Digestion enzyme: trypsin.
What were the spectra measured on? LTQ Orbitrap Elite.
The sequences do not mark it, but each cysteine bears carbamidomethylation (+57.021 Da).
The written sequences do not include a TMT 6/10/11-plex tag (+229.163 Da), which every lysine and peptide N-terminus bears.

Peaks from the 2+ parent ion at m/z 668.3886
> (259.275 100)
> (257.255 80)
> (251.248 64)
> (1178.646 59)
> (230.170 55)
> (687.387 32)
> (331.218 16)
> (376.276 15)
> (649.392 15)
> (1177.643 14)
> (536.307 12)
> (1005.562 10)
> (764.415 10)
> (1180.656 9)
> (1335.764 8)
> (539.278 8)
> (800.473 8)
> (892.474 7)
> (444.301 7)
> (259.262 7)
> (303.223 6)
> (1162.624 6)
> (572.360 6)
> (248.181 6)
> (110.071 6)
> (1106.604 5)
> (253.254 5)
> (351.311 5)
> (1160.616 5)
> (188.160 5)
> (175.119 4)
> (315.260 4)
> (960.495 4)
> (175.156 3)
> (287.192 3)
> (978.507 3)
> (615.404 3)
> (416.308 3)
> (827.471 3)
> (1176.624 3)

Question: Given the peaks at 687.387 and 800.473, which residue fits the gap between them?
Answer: Taking the difference yields 113.086, in agreement with leucine or isoleucine (L/I), residue mass 113.084.

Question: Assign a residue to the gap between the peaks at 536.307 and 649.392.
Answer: Peak-to-peak difference 113.085; matches leucine or isoleucine (L/I), residue mass 113.084.

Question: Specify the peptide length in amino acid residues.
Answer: A total of 7 residues.

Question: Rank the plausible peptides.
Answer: TLQDLCK (near certain)

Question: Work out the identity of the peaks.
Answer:
376.276	y1
536.307	y2
649.392	y3
764.415	y4
892.474	y5
1005.562	y6
331.218	b1
444.301	b2
572.360	b3
687.387	b4
800.473	b5
960.495	b6
303.223	a1
416.308	a2
1335.764	p
230.170	intact tag

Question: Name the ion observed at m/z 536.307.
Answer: At m/z 536.307: y2, corresponding to the last 2 residues (CK), charge 1+.

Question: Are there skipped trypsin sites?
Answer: No.